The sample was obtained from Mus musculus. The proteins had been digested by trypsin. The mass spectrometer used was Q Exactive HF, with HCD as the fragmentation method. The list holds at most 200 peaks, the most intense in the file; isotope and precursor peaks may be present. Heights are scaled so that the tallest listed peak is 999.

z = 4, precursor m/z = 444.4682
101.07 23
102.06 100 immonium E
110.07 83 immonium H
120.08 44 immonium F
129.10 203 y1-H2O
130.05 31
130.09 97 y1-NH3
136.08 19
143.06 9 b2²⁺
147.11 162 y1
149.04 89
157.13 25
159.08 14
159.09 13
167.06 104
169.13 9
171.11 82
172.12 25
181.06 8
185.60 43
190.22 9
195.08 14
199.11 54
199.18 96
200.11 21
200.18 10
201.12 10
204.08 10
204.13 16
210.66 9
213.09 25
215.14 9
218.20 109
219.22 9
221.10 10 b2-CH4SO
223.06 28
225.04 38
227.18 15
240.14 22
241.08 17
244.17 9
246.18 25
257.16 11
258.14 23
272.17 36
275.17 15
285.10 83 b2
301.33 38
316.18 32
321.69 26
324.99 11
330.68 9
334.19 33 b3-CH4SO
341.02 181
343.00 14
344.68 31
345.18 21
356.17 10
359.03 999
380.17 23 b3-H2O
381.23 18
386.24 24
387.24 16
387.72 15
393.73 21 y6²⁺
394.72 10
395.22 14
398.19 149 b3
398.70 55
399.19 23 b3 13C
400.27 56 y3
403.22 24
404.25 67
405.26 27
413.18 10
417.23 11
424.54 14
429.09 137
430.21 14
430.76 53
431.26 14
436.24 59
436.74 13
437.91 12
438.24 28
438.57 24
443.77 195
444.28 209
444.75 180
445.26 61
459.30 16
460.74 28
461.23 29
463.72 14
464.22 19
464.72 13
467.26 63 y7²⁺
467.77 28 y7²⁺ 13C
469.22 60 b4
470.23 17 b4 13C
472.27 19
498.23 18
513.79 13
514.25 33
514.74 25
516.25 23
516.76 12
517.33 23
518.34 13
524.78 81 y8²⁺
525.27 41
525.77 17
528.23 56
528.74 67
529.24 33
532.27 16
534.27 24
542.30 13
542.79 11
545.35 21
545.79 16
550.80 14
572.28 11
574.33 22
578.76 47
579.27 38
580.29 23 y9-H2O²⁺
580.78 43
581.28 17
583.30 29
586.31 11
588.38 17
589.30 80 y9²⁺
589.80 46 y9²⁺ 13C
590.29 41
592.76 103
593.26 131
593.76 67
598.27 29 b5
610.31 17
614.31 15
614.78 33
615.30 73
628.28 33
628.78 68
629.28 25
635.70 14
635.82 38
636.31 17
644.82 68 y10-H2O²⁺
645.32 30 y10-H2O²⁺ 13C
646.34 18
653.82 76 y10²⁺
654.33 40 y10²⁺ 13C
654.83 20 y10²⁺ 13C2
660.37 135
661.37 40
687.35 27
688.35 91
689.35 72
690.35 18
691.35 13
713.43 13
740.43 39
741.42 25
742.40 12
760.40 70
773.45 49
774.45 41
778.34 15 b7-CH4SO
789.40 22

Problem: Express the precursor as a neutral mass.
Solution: 1773.844 Da, calculated as (m/z − 1.00728) × 4.

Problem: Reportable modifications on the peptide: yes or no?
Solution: Yes. Present: oxidation on M2.

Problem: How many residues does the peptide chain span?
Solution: 14 residues in total.

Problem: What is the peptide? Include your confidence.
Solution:
1. HM(ox)LAEEDFTREPRK [confident, 99%]